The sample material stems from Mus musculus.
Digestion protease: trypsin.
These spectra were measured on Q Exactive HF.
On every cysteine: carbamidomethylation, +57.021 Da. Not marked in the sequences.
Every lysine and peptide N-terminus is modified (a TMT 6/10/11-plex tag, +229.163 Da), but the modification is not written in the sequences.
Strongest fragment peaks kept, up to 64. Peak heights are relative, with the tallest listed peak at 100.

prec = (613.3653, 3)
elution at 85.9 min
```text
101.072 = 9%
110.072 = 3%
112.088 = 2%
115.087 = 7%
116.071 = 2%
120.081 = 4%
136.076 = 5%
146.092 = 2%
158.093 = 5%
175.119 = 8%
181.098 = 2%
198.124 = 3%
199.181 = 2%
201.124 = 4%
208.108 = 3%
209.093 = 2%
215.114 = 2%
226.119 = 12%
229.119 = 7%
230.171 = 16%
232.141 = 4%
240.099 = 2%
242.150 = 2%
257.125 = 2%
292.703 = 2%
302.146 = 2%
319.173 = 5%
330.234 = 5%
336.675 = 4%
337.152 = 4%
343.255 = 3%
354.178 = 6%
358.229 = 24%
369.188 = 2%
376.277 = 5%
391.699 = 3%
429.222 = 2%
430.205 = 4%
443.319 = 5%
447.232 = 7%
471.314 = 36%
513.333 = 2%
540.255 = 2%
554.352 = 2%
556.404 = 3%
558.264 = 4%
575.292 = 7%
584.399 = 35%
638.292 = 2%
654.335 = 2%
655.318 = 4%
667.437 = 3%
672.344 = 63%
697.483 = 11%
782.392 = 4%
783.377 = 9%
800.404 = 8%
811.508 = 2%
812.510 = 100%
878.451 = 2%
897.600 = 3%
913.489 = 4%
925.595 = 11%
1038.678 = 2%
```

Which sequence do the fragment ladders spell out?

The 3+ precursor ion, m/z 613.3653, has neutral mass 1837.074 Da.

y ladder as read from the C-terminus, with water plus a proton (19.018) as the base:
y1 175.119: +156.101 = R
y2 232.141: +57.022 = G
y3 319.173: +87.032 = S
y4 447.232: +128.059 = Q
y5 575.292: +128.060 = Q
y6 672.344: +97.052 = P
y7 800.404: +128.060 = Q
y8 913.489: +113.085 = L/I
From the last y ion to the intact peptide (MH+): 924.59 = an open gap

Stepping through the b ions from the N-terminus, beginning from a proton (1.007):
b1 358.229: +357.222 = Q with the terminal +229.16
b2 471.314: +113.085 = L/I
b3 584.399: +113.085 = L/I
b4 697.483: +113.084 = L/I
b5 812.510: +115.027 = D
b6 925.595: +113.085 = L/I
b7 1038.678: +113.083 = L/I

Match = QLLLDILQPQQSGR, mass (calc.) = 1837.062 Da. The steps do not tell L from I, so the letters chosen there are not shown by the ladders.

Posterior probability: 99%
Annotated peaks: {"101.072": "imm(Q)", "112.088": "imm(R-NH3)", "158.093": "y1-NH3", "175.119": "y1", "198.124": "internal QP-CO", "201.124": "internal LD-CO", "215.114": "y2-NH3", "226.119": "internal QP", "229.119": "internal LD", "230.171": "whole tag", "232.141": "y2", "242.150": "internal LQ", "257.125": "internal QQ", "302.146": "y3-NH3", "319.173": "y3", "330.234": "a1", "336.675": "y6(2+)", "354.178": "internal QPQ", "358.229": "b1", "391.699": "y7-H2O(2+)", "429.222": "y4-H2O", "430.205": "y4-NH3", "443.319": "a2", "447.232": "y4", "471.314": "b2", "556.404": "a3", "558.264": "y5-NH3", "575.292": "y5", "584.399": "b3", "654.335": "y6-H2O", "655.318": "y6-NH3", "672.344": "y6", "697.483": "b4", "782.392": "y7-H2O", "783.377": "y7-NH3", "800.404": "y7", "812.510": "b5", "897.600": "a6", "913.489": "y8", "925.595": "b6", "1038.678": "b7"}